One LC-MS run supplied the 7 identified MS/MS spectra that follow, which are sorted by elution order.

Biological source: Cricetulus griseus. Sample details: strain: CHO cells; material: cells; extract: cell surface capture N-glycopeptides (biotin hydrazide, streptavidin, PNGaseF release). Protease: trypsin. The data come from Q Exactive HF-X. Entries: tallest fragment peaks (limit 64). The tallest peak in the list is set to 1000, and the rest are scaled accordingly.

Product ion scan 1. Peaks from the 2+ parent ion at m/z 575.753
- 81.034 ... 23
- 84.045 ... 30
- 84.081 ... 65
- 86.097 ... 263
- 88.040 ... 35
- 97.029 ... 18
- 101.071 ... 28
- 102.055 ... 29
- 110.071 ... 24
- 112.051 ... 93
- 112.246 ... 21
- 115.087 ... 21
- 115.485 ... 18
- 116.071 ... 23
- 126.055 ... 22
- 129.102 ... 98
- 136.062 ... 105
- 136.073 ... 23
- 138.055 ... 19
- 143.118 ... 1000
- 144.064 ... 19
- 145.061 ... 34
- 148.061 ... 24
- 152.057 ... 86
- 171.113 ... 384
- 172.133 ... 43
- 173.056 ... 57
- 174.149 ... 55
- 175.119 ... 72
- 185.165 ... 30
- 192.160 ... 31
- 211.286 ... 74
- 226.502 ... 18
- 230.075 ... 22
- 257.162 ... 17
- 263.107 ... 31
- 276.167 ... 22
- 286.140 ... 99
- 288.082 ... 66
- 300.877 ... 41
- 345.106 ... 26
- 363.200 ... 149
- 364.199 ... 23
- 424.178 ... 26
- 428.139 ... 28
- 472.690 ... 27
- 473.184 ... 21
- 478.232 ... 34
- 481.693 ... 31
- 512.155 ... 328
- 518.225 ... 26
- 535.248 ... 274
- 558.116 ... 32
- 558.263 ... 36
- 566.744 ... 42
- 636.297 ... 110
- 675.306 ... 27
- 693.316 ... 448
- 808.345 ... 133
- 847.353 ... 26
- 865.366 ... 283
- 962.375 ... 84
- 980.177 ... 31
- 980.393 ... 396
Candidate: GLDGN[Deamidated]GTGN[Deamidated]STR (confidence 99%)
Modified residues: deamidation on N5 and deamidation on N9
Formula: C43H71N15O22
Calculated mass: 1149.4898 Da
Explained intensity: 71%
Cleavages seen: 9 of 11
Residues whose order the peaks leave open: G1-L2, G8-N9
Annotation:
m/z 143.12: a2
m/z 693.32: y7
m/z 980.39: y10
m/z 171.11: b2
m/z 865.37: y9
m/z 535.25: y5
m/z 86.10: immonium L/I
m/z 363.20: y3
m/z 808.35: y8
m/z 636.30: y6
m/z 286.14: b3
m/z 962.38: y10-H2O
m/z 175.12: y1
m/z 288.08: internal DGN[Deamidated]
m/z 173.06: internal DG
m/z 566.74: precursor-H2O²⁺
m/z 88.04: immonium D
m/z 145.06: internal DG-CO
m/z 481.69: y10-H2O²⁺
m/z 675.31: y7-H2O
m/z 424.18: y9-H2O²⁺
m/z 518.23: y5-NH3
m/z 345.11: internal DGN[Deamidated]G
m/z 847.35: y9-H2O
m/z 230.08: internal GN[Deamidated]G
m/z 276.17: y2

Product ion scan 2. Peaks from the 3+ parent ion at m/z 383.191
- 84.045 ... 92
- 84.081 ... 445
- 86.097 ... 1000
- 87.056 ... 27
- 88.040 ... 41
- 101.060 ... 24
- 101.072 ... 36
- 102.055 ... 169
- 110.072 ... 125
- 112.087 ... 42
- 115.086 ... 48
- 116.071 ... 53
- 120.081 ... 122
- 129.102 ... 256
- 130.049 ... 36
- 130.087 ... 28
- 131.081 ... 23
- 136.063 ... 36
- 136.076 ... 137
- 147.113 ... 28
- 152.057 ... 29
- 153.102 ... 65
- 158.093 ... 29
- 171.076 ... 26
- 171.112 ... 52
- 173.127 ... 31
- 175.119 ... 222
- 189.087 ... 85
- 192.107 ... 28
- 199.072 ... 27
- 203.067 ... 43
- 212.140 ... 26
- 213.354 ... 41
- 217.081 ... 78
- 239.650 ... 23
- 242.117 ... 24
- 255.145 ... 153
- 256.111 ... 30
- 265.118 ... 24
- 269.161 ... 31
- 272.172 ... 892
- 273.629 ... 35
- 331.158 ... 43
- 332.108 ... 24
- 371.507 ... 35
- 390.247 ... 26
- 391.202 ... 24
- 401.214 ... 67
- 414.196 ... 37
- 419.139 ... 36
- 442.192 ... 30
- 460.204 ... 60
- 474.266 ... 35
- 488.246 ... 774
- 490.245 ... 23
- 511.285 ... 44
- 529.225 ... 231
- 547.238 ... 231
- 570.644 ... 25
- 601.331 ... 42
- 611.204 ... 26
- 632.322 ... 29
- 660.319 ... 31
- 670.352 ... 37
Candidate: KSN[Deamidated]ESLSEPR (confidence 98%)
Modified residues: deamidation on N3
Formula: C46H78N14O20
Calculated mass: 1146.5517 Da
Explained intensity: 74%
Cleavages seen: 7 of 9
Residues whose order the peaks leave open: K1-N3
Annotation:
m/z 86.10: immonium L/I
m/z 272.17: y2
m/z 488.25: y4
m/z 84.08: immonium K-NH3
m/z 547.24: b5
m/z 529.23: b5-H2O
m/z 175.12: y1
m/z 102.06: immonium E
m/z 255.15: y2-NH3
m/z 84.05: immonium E-H2O
m/z 189.09: internal ES-CO
m/z 217.08: internal ES
m/z 401.21: y3
m/z 460.20: b4
m/z 203.07: internal SN[Deamidated]
m/z 331.16: b3
m/z 601.33: y5
m/z 112.09: immonium R-NH3
m/z 670.35: y6-H2O
m/z 419.14: internal SN[Deamidated]ES
m/z 660.32: b6
m/z 442.19: b4-H2O
m/z 632.32: a6
m/z 158.09: y1-NH3
m/z 192.11: y3-H2O²⁺
m/z 199.07: internal ES-H2O
m/z 332.11: internal SN[Deamidated]E
m/z 265.12: b5-H2O²⁺

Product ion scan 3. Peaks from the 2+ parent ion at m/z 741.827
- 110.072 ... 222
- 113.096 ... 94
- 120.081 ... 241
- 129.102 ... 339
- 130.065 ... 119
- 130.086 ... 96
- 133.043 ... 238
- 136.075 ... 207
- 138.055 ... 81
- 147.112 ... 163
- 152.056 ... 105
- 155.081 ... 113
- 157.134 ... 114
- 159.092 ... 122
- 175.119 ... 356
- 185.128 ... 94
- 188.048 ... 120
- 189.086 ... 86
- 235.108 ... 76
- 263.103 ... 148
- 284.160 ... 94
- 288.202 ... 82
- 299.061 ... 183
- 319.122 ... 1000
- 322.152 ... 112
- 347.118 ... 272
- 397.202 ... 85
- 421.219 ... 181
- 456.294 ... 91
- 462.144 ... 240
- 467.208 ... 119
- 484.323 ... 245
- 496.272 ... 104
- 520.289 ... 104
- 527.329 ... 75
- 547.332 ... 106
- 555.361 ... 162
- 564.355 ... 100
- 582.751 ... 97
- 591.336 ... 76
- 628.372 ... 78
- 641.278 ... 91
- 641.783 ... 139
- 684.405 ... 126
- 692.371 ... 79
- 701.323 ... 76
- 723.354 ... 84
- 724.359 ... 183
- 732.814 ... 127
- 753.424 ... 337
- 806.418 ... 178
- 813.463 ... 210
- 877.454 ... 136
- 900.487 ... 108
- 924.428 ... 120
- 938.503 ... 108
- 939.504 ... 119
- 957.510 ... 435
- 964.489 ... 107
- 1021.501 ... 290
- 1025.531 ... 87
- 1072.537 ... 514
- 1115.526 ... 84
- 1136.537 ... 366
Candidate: C[+58.0055]WNGSANTAVVM[+15.9949]R (confidence 90%)
Annotation:
m/z 957.51: y10-CH4SO
m/z 175.12: y1
m/z 1021.50: y10
m/z 462.14: b3
m/z 421.22: y3
m/z 806.42: y7
m/z 877.45: y8
m/z 732.81: precursor-H2O²⁺
m/z 159.09: immonium W
m/z 322.15: y2
m/z 900.49: y9-CH4SO
m/z 964.49: y9
m/z 520.29: y4
m/z 456.29: y4-CH4SO
m/z 692.37: y6
m/z 628.37: y6-CH4SO
m/z 591.34: y5
m/z 527.33: y5-CH4SO

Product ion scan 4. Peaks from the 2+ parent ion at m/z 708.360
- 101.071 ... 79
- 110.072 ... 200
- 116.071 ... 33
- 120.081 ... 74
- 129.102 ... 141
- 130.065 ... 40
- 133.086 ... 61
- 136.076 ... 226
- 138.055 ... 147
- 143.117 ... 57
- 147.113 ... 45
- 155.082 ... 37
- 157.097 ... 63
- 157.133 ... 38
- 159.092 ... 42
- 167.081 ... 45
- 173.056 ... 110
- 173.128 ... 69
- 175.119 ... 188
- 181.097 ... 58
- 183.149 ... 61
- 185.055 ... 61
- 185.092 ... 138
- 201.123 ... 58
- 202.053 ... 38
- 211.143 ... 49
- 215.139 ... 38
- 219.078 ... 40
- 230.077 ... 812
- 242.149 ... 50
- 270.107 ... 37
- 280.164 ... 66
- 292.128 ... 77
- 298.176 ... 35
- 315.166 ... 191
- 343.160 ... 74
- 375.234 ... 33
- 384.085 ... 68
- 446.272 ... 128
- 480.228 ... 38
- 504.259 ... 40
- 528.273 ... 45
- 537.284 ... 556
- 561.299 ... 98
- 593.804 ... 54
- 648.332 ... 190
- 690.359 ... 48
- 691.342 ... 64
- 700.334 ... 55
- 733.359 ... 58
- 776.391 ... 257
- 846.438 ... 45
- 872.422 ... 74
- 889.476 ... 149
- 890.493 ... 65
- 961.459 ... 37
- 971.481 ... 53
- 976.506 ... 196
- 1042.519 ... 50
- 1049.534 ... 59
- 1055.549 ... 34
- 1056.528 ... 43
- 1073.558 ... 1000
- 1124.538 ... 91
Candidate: DGGLPSLQSN[Deamidated]ATVR (confidence 99%)
Modified residues: deamidation on N10
Formula: C58H98N18O23
Calculated mass: 1414.7052 Da
Explained intensity: 67%
Cleavages seen: 11 of 13
Residues whose order the peaks leave open: D1-G2, T12-V13
Annotation:
m/z 1073.56: y10
m/z 230.08: b3
m/z 537.28: y10²⁺
m/z 776.39: y7
m/z 976.51: y9
m/z 315.17: a4
m/z 648.33: y6
m/z 175.12: y1
m/z 889.48: y8
m/z 185.09: internal PS
m/z 446.27: y4
m/z 173.06: b2
m/z 561.30: y5
m/z 101.07: immonium Q
m/z 343.16: b4
m/z 173.13: internal SL-CO
m/z 280.16: internal LPS-H2O
m/z 157.10: internal PS-CO
m/z 183.15: internal LP-CO
m/z 201.12: internal SL
m/z 242.15: internal LQ
m/z 211.14: internal LP
m/z 167.08: internal PS-H2O
m/z 528.27: y10-H2O²⁺
m/z 1056.53: y10-NH3
m/z 298.18: internal LPS
m/z 1055.55: y10-H2O
m/z 375.23: y3

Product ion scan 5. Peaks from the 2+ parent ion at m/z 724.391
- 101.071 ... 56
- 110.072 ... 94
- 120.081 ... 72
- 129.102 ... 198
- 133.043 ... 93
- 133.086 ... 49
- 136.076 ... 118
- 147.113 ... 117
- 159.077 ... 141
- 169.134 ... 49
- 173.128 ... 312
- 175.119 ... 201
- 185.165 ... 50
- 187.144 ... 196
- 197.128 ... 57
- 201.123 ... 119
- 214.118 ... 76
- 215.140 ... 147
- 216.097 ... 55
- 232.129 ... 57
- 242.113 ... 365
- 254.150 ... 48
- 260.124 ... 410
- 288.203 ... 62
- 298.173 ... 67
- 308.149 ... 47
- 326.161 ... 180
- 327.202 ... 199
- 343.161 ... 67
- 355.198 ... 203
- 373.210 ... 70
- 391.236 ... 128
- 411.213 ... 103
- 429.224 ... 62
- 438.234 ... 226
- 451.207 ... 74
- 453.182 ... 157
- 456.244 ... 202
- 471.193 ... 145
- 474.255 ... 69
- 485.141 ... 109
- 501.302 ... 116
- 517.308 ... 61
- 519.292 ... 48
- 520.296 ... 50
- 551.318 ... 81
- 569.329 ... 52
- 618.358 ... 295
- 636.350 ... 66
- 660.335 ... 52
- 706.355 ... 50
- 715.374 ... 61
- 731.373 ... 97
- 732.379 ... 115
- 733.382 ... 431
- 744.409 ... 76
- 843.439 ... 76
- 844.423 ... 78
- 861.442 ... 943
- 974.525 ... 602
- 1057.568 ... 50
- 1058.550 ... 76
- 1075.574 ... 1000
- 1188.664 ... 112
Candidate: TGTITIQN[Deamidated]TTQLR (confidence 99%)
Modified residues: deamidation on N8
Formula: C60H106N18O23
Calculated mass: 1446.7678 Da
Explained intensity: 62%
Cleavages seen: 10 of 12
Residues whose order the peaks leave open: T1-G2, T10-Q11
Annotation:
m/z 1075.57: y9
m/z 861.44: y7
m/z 974.53: y8
m/z 733.38: y6
m/z 260.12: b3
m/z 242.11: b3-H2O
m/z 618.36: y5
m/z 355.20: b4-H2O
m/z 456.24: b5-H2O
m/z 175.12: y1
m/z 187.14: internal TI-CO
m/z 215.14: internal TI
m/z 159.08: b2
m/z 1188.66: y10
m/z 844.42: y7-NH3
m/z 843.44: y7-H2O
m/z 1058.55: y9-NH3
m/z 373.21: b4
m/z 474.26: b5
m/z 636.35: y11-H2O²⁺
m/z 288.20: y2
m/z 517.31: y4
m/z 197.13: internal TI-H2O
m/z 232.13: a3
m/z 101.07: immonium Q
m/z 569.33: b6-H2O
m/z 1057.57: y9-H2O

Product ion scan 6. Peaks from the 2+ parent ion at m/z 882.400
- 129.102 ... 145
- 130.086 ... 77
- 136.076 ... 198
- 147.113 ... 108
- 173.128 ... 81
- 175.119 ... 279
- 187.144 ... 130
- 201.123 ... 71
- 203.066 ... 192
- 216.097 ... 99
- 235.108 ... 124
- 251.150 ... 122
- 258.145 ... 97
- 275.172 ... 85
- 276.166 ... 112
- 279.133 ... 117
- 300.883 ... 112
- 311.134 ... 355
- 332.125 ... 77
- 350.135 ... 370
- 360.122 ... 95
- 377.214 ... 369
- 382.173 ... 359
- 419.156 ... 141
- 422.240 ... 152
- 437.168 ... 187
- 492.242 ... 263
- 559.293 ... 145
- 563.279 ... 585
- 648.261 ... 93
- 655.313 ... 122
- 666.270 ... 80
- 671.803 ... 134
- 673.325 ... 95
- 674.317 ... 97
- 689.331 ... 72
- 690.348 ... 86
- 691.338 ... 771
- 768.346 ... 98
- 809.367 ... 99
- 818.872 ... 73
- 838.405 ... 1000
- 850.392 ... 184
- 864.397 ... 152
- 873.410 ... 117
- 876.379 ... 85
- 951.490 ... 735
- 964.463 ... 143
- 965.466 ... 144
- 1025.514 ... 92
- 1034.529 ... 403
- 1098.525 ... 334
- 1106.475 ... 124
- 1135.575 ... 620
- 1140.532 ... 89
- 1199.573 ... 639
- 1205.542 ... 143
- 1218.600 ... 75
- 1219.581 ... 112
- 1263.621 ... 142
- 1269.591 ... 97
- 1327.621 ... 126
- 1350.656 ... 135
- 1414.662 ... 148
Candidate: SDFSQTM[Oxidation]LFQAN[Deamidated]TTR (confidence 99%)
Modified residues: oxidation on M7 and deamidation on N12
Formula: C74H114N20O28S
Calculated mass: 1762.7832 Da
Explained intensity: 64%
Cleavages seen: 13 of 14
Residues whose order the peaks leave open: S1-D2
Annotation:
m/z 838.41: y7
m/z 691.34: y6
m/z 951.49: y8
m/z 1199.57: y10
m/z 1135.58: y10-CH4SO
m/z 563.28: y5
m/z 1034.53: y9-CH4SO
m/z 350.14: b3
m/z 377.21: y3
m/z 1098.53: y9
m/z 175.12: y1
m/z 492.24: y4
m/z 203.07: b2
m/z 437.17: b4
m/z 1414.66: y12
m/z 419.16: b4-H2O
m/z 1350.66: y12-CH4SO
m/z 1327.62: y11
m/z 235.11: internal FS
m/z 655.31: y11-H2O²⁺
m/z 276.17: y2
m/z 216.10: internal SQ
m/z 674.32: y6-NH3
m/z 673.33: y6-H2O
m/z 648.26: b6-H2O
m/z 666.27: b6
m/z 332.13: b3-H2O

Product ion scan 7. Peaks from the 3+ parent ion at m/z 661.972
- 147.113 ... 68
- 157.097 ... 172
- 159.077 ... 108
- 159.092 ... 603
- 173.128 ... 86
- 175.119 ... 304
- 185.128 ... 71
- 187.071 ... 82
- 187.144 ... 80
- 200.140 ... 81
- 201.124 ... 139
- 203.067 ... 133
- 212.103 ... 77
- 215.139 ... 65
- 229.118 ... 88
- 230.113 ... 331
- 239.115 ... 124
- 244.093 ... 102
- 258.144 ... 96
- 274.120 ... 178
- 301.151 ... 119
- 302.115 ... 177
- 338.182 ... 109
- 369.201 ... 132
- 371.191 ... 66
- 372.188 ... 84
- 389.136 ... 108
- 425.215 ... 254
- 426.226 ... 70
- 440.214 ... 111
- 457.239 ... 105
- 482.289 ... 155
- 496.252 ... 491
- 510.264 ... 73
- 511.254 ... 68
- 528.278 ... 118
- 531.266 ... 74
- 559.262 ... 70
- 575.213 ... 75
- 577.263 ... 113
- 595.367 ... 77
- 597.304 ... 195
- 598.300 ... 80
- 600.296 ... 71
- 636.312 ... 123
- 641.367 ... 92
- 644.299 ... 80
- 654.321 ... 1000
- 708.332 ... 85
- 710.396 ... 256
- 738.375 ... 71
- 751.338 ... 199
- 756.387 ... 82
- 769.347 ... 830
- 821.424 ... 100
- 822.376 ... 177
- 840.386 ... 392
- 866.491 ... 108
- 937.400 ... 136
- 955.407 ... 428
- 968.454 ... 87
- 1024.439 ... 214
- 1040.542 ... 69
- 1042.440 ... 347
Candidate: GVTQAALN[Deamidated]WSDAN[Deamidated]GTASYR (confidence 98%)
Modified residues: deamidation on N8 and deamidation on N13
Formula: C84H126N24O32
Calculated mass: 1982.8970 Da
Explained intensity: 79%
Cleavages seen: 16 of 18
Residues whose order the peaks leave open: G1-V2, Q4-A5
Annotation:
m/z 654.32: y6
m/z 769.35: y7
m/z 159.09: immonium W
m/z 496.25: y4
m/z 955.41: y9
m/z 840.39: y8
m/z 1042.44: y10
m/z 230.11: internal TQ
m/z 175.12: y1
m/z 425.22: y3
m/z 1024.44: y10-H2O
m/z 751.34: y7-H2O
m/z 597.30: y5
m/z 274.12: internal WS
m/z 302.12: internal N[Deamidated]W
m/z 822.38: y8-H2O
m/z 157.10: b2
m/z 201.12: internal VT
m/z 937.40: y9-H2O
m/z 203.07: internal SD
m/z 636.31: y6-H2O
m/z 301.15: internal TQA
m/z 528.28: b6
m/z 440.21: b5-NH3
m/z 338.18: y2
m/z 159.08: internal GT
m/z 457.24: b5
m/z 244.09: internal AN[Deamidated]G
m/z 258.14: b3
m/z 641.37: b7
m/z 229.12: internal LN[Deamidated]
m/z 173.13: internal VT-CO
m/z 372.19: internal TQAA
m/z 187.07: internal DA
m/z 756.39: b8
m/z 212.10: internal TQ-H2O
m/z 510.26: b6-H2O
m/z 185.13: internal AL
m/z 738.38: b8-H2O
m/z 511.25: b6-NH3
m/z 371.19: internal AALN[Deamidated]